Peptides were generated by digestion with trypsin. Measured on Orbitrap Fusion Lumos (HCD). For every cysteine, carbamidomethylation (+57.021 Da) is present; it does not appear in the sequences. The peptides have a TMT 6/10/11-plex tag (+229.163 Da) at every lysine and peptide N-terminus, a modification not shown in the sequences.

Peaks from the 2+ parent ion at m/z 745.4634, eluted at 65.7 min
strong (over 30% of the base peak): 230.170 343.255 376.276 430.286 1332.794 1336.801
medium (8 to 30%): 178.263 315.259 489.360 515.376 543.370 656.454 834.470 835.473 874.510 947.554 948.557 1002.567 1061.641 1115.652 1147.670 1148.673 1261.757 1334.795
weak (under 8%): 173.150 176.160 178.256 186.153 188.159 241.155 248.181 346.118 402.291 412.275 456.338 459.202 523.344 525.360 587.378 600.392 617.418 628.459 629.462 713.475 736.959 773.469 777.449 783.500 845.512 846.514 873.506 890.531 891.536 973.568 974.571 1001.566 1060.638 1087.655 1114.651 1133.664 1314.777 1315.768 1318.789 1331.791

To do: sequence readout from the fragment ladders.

For precursor m/z 745.4634 and charge 2+: neutral mass 1488.912 Da.

y series, C-terminal end first, starting from the mass of water plus a proton (19.018):
y1 376.276: +357.258 = K(+229.16)
y2 489.360: +113.084 = L/I
y3 617.418: +128.058 = Q
y4 777.449: +160.031 = C(+57.02)
y5 834.470: +57.021 = G
y6 947.554: +113.084 = L/I
y7 1060.638: +113.084 = L/I
y8 1147.670: +87.032 = S
Spacing between the final y ion and MH+: 342.25 = L/I with the terminal +229.16

b ladder (N-terminus first), start = proton (1.007):
b1 343.255: +342.248 = L/I with the terminal +229.16
b2 430.286: +87.031 = S
b3 543.370: +113.084 = L/I
b4 656.454: +113.084 = L/I
b5 713.475: +57.021 = G
b6 873.506: +160.031 = C(+57.02)
b7 1001.566: +128.060 = Q
b8 1114.651: +113.085 = L/I
From the final b ion to the whole peptide (MH+ minus water): 357.26 = K(+229.16)

The peptide that matches is LSILGCQLK, with a calculated mass of 1488.910 Da. The masses do not tell L from I, so that choice is not read from the ladders.

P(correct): 99%
Peaks accounted for: 230.170 [cleaved tag], 315.259 [a(1)+], 343.255 [b(1)+], 346.118 [int. GCQ], 376.276 [y(1)+], 402.291 [a(2)+], 412.275 [b(2)-H2O+], 430.286 [b(2)+], 459.202 [int. LGCQ], 489.360 [y(2)+], 515.376 [a(3)+], 525.360 [b(3)-H2O+], 543.370 [b(3)+], 600.392 [y(3)-NH3+], 617.418 [y(3)+], 628.459 [a(4)+], 656.454 [b(4)+], 713.475 [b(5)+], 777.449 [y(4)+], 834.470 [y(5)+], 845.512 [a(6)+], 873.506 [b(6)+], 947.554 [y(6)+], 973.568 [a(7)+], 1001.566 [b(7)+], 1060.638 [y(7)+], 1114.651 [b(8)+], 1147.670 [y(8)+]